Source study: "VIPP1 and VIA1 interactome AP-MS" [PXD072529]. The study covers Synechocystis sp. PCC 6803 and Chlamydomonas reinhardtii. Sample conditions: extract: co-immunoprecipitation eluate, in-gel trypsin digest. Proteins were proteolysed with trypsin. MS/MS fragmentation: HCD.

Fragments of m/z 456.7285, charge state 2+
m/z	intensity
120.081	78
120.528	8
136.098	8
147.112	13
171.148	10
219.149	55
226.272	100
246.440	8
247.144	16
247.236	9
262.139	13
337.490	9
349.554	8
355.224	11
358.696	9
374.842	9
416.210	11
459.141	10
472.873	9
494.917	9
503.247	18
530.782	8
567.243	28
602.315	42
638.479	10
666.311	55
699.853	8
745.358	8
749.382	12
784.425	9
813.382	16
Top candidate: VFVSM[+15.9949]ADK, probability 0.99
PTMs: oxidation on M5
Chemical formula: C40H65N9O13S
Explained intensity: 58%
Cleavages seen: 5 of 7
Protein match: Carbamoyl phosphate synthase arginine-specific large chain, chloroplastic (CHLRE_08g358580v5, A0A2K3DGA4)
Organism: Chlamydomonas reinhardtii
Interpreted peaks:
120.081	78	imm. F
120.528	8	none
136.098	8	none
147.112	13	y1
171.148	10	none
219.149	55	a2
226.272	100	none
246.440	8	none
247.144	16	b2
247.236	9	none
262.139	13	y2
337.490	9	none
349.554	8	none
355.224	11	none
358.696	9	none
374.842	9	none
416.210	11	y4-CH4SO
459.141	10	none
472.873	9	none
494.917	9	none
503.247	18	y5-CH4SO
530.782	8	none
567.243	28	y5
602.315	42	y6-CH4SO
638.479	10	none
666.311	55	y6
699.853	8	none
745.358	8	none
749.382	12	y7-CH4SO
784.425	9	none
813.382	16	y7